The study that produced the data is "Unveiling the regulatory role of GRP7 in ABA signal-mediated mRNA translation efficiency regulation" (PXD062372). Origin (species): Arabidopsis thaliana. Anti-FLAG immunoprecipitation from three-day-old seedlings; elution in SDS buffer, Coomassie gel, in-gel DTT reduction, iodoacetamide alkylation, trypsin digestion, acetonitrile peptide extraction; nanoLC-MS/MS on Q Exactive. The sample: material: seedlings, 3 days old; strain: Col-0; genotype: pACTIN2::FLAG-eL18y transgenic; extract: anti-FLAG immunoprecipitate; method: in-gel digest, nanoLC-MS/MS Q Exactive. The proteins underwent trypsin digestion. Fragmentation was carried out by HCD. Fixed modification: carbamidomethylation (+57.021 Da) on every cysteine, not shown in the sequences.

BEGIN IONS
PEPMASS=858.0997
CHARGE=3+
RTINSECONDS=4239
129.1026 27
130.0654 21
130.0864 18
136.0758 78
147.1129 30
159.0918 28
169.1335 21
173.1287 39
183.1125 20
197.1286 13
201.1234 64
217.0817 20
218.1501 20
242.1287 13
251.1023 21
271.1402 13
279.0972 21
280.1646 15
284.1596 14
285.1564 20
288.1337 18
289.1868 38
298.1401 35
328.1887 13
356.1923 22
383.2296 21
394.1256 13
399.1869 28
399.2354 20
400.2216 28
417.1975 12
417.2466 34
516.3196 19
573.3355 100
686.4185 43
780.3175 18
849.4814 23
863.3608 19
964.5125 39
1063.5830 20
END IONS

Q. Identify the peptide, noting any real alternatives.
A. WTYDDVTVTDISLVDYIGVQAAK
Estimated confidence: high

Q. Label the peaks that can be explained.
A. [(147.1129, "y1 +K"), (218.1501, "y2 +A"), (289.1868, "y3 +A"), (417.2466, "y4 +Q"), (516.3196, "y5 +V"), (573.3355, "y6 +G"), (686.4185, "y7 +I"), (849.4814, "y8 +Y"), (964.5125, "y9 +D"), (1063.5830, "y10 +V"), (288.1337, "b2 +WT"), (780.3175, "b6"), (129.1026, "y1-H2O"), (130.0864, "y1-NH3"), (201.1234, "y2-NH3"), (399.2354, "y4-H2O"), (400.2216, "y4-NH3"), (863.3608, "b7-H2O"), (217.0817, "internal TD"), (251.1023, "internal YD-CO"), (271.1402, "internal QAA"), (279.0972, "internal YD"), (285.1564, "internal GVQ"), (328.1887, "internal LVD"), (356.1923, "internal GVQA"), (394.1256, "internal YDD"), (417.1975, "internal TVTD"), (136.0758, "imm(Y)"), (159.0918, "imm(W)")]